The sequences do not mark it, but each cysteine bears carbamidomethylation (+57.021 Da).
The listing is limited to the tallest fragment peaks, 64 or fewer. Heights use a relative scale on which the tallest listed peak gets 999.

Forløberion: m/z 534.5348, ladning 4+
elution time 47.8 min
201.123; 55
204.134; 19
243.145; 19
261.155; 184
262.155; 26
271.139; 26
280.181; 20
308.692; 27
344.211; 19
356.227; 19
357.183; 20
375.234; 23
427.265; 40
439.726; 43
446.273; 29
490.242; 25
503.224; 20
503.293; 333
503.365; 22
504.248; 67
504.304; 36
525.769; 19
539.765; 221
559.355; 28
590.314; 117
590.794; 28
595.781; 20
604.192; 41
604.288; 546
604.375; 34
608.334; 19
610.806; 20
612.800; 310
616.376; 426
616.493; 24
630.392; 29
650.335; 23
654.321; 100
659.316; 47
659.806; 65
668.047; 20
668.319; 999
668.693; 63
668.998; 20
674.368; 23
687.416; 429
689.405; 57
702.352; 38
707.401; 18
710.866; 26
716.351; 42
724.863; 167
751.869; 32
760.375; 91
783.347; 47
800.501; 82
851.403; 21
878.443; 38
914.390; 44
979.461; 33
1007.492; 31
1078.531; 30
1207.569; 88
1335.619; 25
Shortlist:
- DLQHRLDEAEQLALK[GG]GGK (about even, 50%)
- DLQHRLDEAEQIALK[GG]GGK (about even, 50%)
The sequence fits with Ile and with Leu.
Observed mass: 2134.110 Da
Peaks accounted for (first sequence): a2 201.123 | y2 204.134 | y3-H2O 243.145 | y3 261.155 | y5++ 308.692 | y6++ 344.211 | LK[GG] internal 356.227 | b3 357.183 | ALK[GG] internal 427.265 | b7++ 439.726 | y4 503.293 | b8++ 504.248 | b9++ 539.765 | b10-NH3++ 595.781 | b10++ 604.288 | y5 616.376 | b5 650.335 | b11-H2O++ 659.316 | b11-NH3++ 659.806 | b11++ 668.319 | y6 687.416 | b12-NH3++ 716.351 | b12++ 724.863 | b13-NH3++ 751.869 | b13++ 760.375 | y7 800.501 | b7 878.443 | b8 1007.492 | b9 1078.531 | b10 1207.569 | b11 1335.619

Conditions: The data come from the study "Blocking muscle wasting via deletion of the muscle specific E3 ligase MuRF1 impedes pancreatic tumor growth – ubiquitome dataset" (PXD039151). Species: Mus musculus. Sample details: material: tibialis anterior muscle (pooled); extract: diGly (K-ε-GG) ubiquitin remnant peptide enrichment. Digestion enzyme: trypsin. Recorded with HCD fragmentation (instrument: Orbitrap Fusion Lumos).